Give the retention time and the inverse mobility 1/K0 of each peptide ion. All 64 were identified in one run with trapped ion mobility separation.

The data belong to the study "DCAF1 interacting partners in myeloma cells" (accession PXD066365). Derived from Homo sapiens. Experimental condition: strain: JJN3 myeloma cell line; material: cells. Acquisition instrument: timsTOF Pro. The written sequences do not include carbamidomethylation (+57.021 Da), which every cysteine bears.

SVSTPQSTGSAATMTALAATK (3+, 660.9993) RT 67.2 min; 1/K0 = 0.937
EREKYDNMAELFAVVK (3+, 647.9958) RT 85.8 min; 1/K0 = 0.846
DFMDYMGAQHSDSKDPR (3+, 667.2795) RT 60.6 min; 1/K0 = 0.886
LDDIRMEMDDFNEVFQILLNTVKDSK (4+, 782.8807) RT 118.8 min; 1/K0 = 0.945
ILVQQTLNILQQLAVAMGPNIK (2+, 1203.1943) RT 118.7 min; 1/K0 = 1.290
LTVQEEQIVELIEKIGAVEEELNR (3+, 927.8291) RT 117.2 min; 1/K0 = 0.989
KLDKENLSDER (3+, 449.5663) RT 13.6 min; 1/K0 = 0.753
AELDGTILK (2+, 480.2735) RT 57.3 min; 1/K0 = 0.814
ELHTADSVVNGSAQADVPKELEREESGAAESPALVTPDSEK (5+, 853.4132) RT 83.3 min; 1/K0 = 1.015
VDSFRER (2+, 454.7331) RT 35.5 min; 1/K0 = 0.791
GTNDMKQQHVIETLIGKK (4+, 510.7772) RT 56.6 min; 1/K0 = 0.756
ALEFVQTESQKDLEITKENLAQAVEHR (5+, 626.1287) RT 91.0 min; 1/K0 = 0.868
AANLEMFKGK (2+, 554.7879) RT 45.3 min; 1/K0 = 0.862
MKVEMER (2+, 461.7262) RT 31.4 min; 1/K0 = 0.796
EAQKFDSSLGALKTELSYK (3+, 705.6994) RT 77.5 min; 1/K0 = 0.984
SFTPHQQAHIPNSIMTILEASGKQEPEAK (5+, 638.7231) RT 86.1 min; 1/K0 = 0.928
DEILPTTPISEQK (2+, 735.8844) RT 71.0 min; 1/K0 = 0.985
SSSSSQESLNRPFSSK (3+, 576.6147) RT 37.9 min; 1/K0 = 0.790
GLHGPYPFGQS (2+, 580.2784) RT 65.0 min; 1/K0 = 0.867
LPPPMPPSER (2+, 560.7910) RT 48.9 min; 1/K0 = 0.858
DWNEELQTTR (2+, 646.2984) RT 60.3 min; 1/K0 = 0.890
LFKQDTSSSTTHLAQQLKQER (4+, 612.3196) RT 51.6 min; 1/K0 = 0.868
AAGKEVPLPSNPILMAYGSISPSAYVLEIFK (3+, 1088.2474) RT 115.7 min; 1/K0 = 1.064
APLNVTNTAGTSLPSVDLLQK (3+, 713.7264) RT 93.4 min; 1/K0 = 0.995
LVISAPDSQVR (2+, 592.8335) RT 57.0 min; 1/K0 = 0.866
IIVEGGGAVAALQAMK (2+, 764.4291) RT 87.0 min; 1/K0 = 0.993
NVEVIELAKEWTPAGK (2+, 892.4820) RT 91.6 min; 1/K0 = 1.130
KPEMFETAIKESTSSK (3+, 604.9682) RT 51.3 min; 1/K0 = 0.870
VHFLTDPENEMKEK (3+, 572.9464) RT 54.6 min; 1/K0 = 0.838
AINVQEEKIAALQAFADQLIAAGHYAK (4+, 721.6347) RT 106.3 min; 1/K0 = 0.972
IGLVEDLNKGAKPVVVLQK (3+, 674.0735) RT 75.3 min; 1/K0 = 0.897
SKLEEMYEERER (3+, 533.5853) RT 42.0 min; 1/K0 = 0.792
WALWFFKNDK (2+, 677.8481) RT 96.1 min; 1/K0 = 0.985
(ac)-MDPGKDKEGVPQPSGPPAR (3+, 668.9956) RT 51.8 min; 1/K0 = 0.834
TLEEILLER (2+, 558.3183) RT 85.5 min; 1/K0 = 0.872
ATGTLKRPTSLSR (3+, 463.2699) RT 31.8 min; 1/K0 = 0.782
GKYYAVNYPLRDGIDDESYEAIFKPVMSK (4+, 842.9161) RT 94.3 min; 1/K0 = 0.998
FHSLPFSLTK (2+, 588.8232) RT 70.5 min; 1/K0 = 0.888
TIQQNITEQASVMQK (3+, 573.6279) RT 63.7 min; 1/K0 = 0.835
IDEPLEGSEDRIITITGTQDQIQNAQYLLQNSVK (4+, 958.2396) RT 104.9 min; 1/K0 = 1.063
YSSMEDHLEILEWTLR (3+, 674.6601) RT 101.0 min; 1/K0 = 0.856
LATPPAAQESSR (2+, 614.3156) RT 36.1 min; 1/K0 = 0.889
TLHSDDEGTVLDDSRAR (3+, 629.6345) RT 41.2 min; 1/K0 = 0.897
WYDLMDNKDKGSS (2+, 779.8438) RT 59.8 min; 1/K0 = 1.034
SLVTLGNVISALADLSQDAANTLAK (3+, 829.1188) RT 119.0 min; 1/K0 = 1.086
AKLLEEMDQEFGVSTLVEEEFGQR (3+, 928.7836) RT 109.1 min; 1/K0 = 0.998
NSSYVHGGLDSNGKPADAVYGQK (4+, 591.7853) RT 47.5 min; 1/K0 = 0.877
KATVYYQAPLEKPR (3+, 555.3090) RT 43.0 min; 1/K0 = 0.838
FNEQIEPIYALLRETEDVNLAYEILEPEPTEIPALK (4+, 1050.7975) RT 118.6 min; 1/K0 = 1.201
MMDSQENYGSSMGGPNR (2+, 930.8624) RT 49.5 min; 1/K0 = 1.040
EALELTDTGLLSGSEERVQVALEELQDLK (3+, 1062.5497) RT 113.6 min; 1/K0 = 1.084
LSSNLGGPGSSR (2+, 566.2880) RT 35.7 min; 1/K0 = 0.847
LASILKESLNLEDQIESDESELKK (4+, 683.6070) RT 98.4 min; 1/K0 = 0.895
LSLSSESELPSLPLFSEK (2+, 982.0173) RT 104.6 min; 1/K0 = 1.141
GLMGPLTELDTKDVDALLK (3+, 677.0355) RT 103.5 min; 1/K0 = 0.862
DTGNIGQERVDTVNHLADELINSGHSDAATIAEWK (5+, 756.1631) RT 101.0 min; 1/K0 = 0.966
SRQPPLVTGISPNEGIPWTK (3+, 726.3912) RT 85.2 min; 1/K0 = 0.871
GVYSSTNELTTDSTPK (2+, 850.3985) RT 53.2 min; 1/K0 = 1.062
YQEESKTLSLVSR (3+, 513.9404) RT 50.6 min; 1/K0 = 0.798
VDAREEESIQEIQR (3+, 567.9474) RT 50.0 min; 1/K0 = 0.799
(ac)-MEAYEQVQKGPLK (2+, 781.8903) RT 75.0 min; 1/K0 = 1.038
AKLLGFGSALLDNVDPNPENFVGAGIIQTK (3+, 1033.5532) RT 108.4 min; 1/K0 = 1.060
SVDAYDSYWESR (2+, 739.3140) RT 70.2 min; 1/K0 = 0.990
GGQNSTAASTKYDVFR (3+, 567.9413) RT 47.6 min; 1/K0 = 0.846